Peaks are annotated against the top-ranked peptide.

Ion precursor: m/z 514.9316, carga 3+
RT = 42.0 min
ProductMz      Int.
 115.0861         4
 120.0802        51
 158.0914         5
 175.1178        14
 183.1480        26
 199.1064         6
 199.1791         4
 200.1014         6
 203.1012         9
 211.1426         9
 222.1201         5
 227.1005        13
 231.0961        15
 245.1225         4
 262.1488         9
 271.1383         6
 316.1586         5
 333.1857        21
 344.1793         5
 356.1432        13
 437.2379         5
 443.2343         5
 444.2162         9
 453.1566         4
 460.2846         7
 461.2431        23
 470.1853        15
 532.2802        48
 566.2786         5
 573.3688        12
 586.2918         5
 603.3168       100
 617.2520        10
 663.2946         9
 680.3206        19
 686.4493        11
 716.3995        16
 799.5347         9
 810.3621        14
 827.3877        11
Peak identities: 603.32 is y(6), 120.08 is Imm-F, 532.28 is y(5), 183.15 is a(2), 461.24 is y(4), 333.19 is y(3), 680.32 is b(6), 716.40 is y(7), 470.19 is int. PEEN, 175.12 is y(1), 810.36 is b(7)-NH3, 227.10 is int. PE, 356.14 is int. PEE, 827.39 is b(7), 617.25 is int. PEENF, 444.22 is y(4)-NH3, 663.29 is b(6)-NH3, 262.15 is y(2), 211.14 is b(2), 199.11 is int. PE-CO, 200.10 is int. AQ, 271.14 is int. AAQ, 443.23 is y(4)-H2O, 316.16 is y(3)-NH3, 566.28 is b(5), 437.24 is b(4), 222.12 is y(4)-H2O^2, 158.09 is y(1)-NH3, 586.29 is y(6)-NH3, 245.12 is y(2)-NH3
Sequence: PIPEENFLAAQASR (99%)
PTMs: none
Chemical formula: C68H107N19O22
Intensity explained: 86%
Source protein: Alpha-1,4-N-acetylglucosaminyltransferase (A4GNT, Q9UNA3)
Residues: 175-188
Organism: Homo sapiens
Residues whose order the peaks leave open: P1-I2, P3-E4

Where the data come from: The sample was sourced from Homo sapiens. Proteins were proteolysed with trypsin. The spectra were recorded with HCD fragmentation.